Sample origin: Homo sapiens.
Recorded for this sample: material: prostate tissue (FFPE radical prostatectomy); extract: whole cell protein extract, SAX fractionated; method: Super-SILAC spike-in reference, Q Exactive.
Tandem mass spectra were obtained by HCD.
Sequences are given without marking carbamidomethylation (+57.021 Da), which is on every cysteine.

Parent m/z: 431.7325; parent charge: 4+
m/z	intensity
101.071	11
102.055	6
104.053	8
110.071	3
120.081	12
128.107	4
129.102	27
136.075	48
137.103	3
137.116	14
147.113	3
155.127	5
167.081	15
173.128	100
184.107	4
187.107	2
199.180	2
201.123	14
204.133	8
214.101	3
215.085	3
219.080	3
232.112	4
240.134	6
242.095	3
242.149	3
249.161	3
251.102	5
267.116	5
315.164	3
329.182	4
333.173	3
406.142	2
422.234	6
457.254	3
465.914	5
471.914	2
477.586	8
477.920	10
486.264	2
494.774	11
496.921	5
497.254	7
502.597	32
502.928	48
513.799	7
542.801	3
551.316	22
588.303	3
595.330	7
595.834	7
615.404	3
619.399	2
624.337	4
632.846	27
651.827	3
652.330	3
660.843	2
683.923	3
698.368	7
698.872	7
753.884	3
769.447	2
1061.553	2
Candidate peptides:
1. SLQMYLERLKEEKG: 0.99
Elemental formula: C75H126N20O24S
Bonds covered: 7 of 13
Source protein: Enoyl-CoA delta isomerase 1, mitochondrial (ECI1, P42126)
Residues: 289-302
Measured neutral mass: 1722.901 Da
Ions assigned:
ion	m/z
Q immonium	101.07
E immonium	102.06
M immonium	104.05
Y immonium	136.08
a(2)	173.13
y(2)-17	187.11
b(2)	201.12
y(2)	204.13
internal LQ	242.15
y(3)-18	315.16
b(3)	329.18
y(3)	333.17
y(10)^3	422.23
y(11)^3	465.91
y(8)-17^2	486.26
y(8)^2	494.77
y(9)-17^2	542.80
y(9)^2	551.32
y(10)-17^2	624.34
y(10)^2	632.85
y(11)^2	698.37
y(11)^2 13C	698.87
y(12)-17^2	753.88